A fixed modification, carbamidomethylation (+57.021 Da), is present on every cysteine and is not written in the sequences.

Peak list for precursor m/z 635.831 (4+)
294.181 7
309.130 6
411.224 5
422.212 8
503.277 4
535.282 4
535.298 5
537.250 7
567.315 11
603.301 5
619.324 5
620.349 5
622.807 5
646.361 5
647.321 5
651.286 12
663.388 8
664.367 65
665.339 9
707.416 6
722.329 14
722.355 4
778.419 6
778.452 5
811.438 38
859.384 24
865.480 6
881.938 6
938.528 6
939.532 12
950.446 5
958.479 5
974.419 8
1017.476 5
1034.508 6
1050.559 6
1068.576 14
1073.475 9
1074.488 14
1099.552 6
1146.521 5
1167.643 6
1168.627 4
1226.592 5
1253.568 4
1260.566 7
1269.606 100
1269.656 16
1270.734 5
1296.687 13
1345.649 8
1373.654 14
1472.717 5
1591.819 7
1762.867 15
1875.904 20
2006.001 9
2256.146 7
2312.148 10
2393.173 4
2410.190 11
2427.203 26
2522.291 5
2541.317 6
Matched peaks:
- 294.181: y2
- 567.315: y5
- 664.367: y6
- 811.438: y7
- 939.532: y8
- 1068.576: y9
- 1167.643: y10
- 1296.687: y11
- 1762.867: y15
- 881.938: y15²⁺
- 2006.001: y17
- 2256.146: y19
- 2427.203: y21
- 422.212: b4
- 535.298: b5
- 663.388: b6
- 778.419: b7
- 622.807: b11²⁺
- 1373.654: b12
- 1472.717: b13
- 1050.559: y9-H2O
- 2410.190: y21-NH3
- 646.361: b6-NH3
- 1226.592: b11-H2O
- 1345.649: a12
- 309.130: internal NGH
Sequence: LNGHLKN[Deamidated]GDFFEVEKFPTATFK
Assignment confidence: very likely, 95%
Elemental formula: C119H174N28O34
Observed mass: 2539.295 Da
Order not fixed by the main ion series: N2-G3, G8-F11, T18-T20, F21-K22

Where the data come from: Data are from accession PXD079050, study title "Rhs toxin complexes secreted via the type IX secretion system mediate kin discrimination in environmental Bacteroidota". Organism(s): Chryseobacterium nematophagum. Sample conditions: material: culture supernatant (secreted proteins); time: overnight culture; extract: TCA precipitation. Proteins were proteolysed with trypsin. The mass spectrometer was timsTOF HT.